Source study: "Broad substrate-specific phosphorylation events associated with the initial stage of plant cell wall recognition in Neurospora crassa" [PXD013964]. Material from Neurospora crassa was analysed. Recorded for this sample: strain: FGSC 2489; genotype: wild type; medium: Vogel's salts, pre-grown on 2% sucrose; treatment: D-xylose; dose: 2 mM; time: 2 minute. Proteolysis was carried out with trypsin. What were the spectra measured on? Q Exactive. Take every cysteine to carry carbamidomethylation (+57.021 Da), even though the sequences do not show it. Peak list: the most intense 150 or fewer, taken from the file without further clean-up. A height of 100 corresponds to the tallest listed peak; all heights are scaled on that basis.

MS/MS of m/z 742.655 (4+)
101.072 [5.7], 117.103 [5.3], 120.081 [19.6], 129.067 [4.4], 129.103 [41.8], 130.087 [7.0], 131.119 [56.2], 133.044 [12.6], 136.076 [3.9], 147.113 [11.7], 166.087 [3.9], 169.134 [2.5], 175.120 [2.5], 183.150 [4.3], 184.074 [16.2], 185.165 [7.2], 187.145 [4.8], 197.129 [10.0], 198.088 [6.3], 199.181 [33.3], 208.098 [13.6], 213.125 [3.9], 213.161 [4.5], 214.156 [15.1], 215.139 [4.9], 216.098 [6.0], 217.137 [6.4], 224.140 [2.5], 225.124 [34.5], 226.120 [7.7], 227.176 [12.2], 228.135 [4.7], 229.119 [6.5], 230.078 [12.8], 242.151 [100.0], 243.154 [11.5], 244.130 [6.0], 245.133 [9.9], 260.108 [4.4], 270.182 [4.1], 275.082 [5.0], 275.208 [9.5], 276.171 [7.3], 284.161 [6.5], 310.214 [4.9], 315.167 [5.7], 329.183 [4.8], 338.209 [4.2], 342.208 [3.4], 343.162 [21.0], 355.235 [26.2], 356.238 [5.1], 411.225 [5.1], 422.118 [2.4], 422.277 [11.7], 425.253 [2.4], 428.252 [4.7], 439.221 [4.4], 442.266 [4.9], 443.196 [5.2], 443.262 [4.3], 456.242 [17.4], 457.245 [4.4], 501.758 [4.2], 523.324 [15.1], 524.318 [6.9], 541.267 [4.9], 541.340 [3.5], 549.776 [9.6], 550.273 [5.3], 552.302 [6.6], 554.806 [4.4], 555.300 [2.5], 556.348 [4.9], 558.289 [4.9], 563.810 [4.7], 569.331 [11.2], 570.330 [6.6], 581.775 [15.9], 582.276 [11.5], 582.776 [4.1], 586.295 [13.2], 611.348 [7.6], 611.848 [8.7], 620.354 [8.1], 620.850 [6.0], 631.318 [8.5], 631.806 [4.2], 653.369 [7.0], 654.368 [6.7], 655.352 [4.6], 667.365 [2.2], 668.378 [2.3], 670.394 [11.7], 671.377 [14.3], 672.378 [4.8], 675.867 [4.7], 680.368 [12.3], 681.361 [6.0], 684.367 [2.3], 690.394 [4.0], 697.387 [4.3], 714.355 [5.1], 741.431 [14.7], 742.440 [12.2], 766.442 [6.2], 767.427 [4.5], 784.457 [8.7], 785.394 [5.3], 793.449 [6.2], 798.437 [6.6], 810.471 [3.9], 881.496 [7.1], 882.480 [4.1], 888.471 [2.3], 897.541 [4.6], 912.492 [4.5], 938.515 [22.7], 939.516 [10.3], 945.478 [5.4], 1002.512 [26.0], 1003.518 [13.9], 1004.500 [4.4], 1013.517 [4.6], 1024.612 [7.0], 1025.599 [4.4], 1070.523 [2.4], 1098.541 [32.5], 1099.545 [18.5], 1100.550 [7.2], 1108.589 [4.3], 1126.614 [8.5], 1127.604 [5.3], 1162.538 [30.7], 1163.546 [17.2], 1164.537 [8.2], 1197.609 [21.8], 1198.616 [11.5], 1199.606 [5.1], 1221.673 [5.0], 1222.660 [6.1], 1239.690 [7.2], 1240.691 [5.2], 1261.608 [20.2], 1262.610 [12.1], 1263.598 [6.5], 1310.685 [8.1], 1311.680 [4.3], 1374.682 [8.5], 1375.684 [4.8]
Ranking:
* IQLIDNLLDKVNTLIVCGGM(ox)AFTFKK 90%
Modified residues: oxidation on M20; Theoretical neutral mass: 2966.5973 Da; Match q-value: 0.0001; Protein: Phosphoglycerate kinase (pgk-1, P38667); Residues: 221-246; Taxon: Neurospora crassa; Precursor neutral mass: 2966.591 Da
Peak annotations: 147.113 y1 | 275.208 y2 | 422.277 y3 | 523.324 y4 | 670.394 y5 | 888.471 y7 | 945.478 y8 | 1002.512 y9 | 501.758 y9++ | 1162.538 y10 | 581.775 y10++ | 1261.608 y11 | 1374.682 y12 | 242.151 b2 | 355.235 b3 | 697.387 b6 | 810.471 b7 | 690.394 b12++ | 129.103 y1-H2O | 130.087 y1-NH3 | 653.369 y5-NH3 | 938.515 y9-CH4SO | 1098.541 y10-CH4SO | 549.776 y10-CH4SO++ | 1197.609 y11-CH4SO | 225.124 b2-NH3 | 338.209 b3-NH3 | 680.368 b6-NH3 | 793.449 b7-NH3 | 214.156 a2 | 275.082 int CGG | 315.167 int VNT | 329.183 int NTL | 343.162 int IDN | 422.118 int CGGM(ox) | 428.252 int VNTL | 442.266 int NTLI | 443.262 int KVNT | 457.245 int DKVN | 101.072 immonium Q | 120.081 immonium F | 133.044 immonium C(cam) | 243.154 b2 13C | 356.238 b3 13C | 550.273 y10-CH4SO++ 13C | 582.276 y10++ 13C | 582.776 y10++ 13C2 | 939.516 y9-CH4SO 13C | 1003.518 y9 13C | 1099.545 y10-CH4SO 13C | 1100.550 y10-CH4SO 13C2 | 1163.546 y10 13C | 1198.616 y11-CH4SO 13C | 1262.610 y11 13C | 1375.684 y12 13C